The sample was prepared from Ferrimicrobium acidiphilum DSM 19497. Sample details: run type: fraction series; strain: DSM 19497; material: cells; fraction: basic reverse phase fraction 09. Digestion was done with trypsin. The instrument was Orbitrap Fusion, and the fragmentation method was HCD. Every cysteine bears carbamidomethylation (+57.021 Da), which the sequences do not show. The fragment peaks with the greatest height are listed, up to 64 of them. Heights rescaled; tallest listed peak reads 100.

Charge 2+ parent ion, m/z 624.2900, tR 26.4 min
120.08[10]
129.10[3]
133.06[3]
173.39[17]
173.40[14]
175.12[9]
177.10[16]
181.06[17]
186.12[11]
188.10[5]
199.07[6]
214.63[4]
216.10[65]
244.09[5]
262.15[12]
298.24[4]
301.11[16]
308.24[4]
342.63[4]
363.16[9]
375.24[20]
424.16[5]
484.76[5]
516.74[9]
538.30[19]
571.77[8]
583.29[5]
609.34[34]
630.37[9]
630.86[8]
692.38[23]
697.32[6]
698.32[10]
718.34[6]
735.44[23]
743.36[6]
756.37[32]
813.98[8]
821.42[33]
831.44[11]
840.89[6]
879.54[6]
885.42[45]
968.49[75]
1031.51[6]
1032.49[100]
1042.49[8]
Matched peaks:
y1	175.12
y2	262.15
y3	375.24
y4	538.30
y5	609.34
y6	756.37
y7	885.42
y8	1032.49
y8²⁺	516.74
b2	216.10
b3	363.16
y6-CH4SO	692.38
y7-CH4SO	821.42
y8-CH4SO	968.49
y9-H2O²⁺	571.77
b2-NH3	199.07
a2	188.10
immonium F	120.08
Interpretation: SQFEM(ox)AYLSR
Match probability: 99%
Calculated mass: 1246.5652 Da | Precursor mass error: +0.2 ppm | Share of listed intensity explained: 67% | Cleavages seen: 8 of 9